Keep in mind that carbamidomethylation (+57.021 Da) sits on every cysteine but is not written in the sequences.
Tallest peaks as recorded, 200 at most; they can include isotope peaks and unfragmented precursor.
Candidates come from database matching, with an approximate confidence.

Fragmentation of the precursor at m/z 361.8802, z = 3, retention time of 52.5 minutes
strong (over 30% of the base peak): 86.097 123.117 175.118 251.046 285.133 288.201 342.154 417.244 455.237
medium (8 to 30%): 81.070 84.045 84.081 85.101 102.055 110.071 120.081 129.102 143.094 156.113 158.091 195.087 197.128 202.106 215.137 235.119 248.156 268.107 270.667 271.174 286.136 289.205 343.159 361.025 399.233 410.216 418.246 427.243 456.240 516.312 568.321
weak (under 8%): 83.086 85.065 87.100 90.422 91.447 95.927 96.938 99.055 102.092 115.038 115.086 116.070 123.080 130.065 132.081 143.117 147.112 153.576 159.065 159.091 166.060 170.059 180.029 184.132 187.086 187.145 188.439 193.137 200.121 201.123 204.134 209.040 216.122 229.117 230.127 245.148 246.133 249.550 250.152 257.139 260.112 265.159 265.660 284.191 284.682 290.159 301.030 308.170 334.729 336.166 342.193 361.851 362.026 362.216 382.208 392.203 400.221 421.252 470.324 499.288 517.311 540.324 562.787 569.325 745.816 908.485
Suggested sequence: FHGLLVELR
Estimated confidence: 99%
Modifications: none; Elemental formula: C51H82N14O12; Precursor mass error: -4.5 ppm; Explained intensity: 57%; Cleavages seen: 7 of 8; Protein: Response regulatory domain-containing protein (NITMOv2_4041, A0A0K2GHK2); Measured neutral mass: 1082.619 Da; Residues whose order the peaks leave open: F1-H2
Marked peaks: 175.118 y1, 288.201 y2, 417.244 y3, 516.312 y4, 285.133 b2, 342.154 b3, 455.237 b4, 568.321 b5, 158.091 y1-NH3, 271.174 y2-NH3, 399.233 y3-H2O, 400.221 y3-NH3, 200.121 y3-H2O^2, 499.288 y4-NH3, 257.139 a2, 427.243 a4, 540.324 a5, 195.087 internal HG, 201.123 internal VE-CO, 229.117 internal VE, 308.170 internal HGL, 421.252 internal HGLL, 84.045 imm E-H2O, 86.097 imm L/I, 102.055 imm E, 110.071 imm H, 120.081 imm F, 87.100 imm L/I+i, 286.136 b2+i, 289.205 y2+i, 343.159 b3+i, 418.246 y3+i, 456.240 b4+i, 517.311 y4+i, 569.325 b5+i

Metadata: The sample was obtained from Nitrospira moscoviensis. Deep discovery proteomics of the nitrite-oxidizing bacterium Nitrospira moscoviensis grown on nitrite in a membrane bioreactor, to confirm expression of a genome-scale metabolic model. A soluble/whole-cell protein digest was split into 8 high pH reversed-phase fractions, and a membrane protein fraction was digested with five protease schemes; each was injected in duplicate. Conditions of this sample: run type: fraction series; strain: M-1; genome: NZ_CP011801.1; material: cells; medium: NOB mineral salts medium with nitrite; setting: membrane bioreactor, steady state; extract: soluble protein fraction, high pH reversed-phase fractionated; fraction: high pH fraction 8. The peptides result from digestion with trypsin. Mass spectrometer: Q Exactive.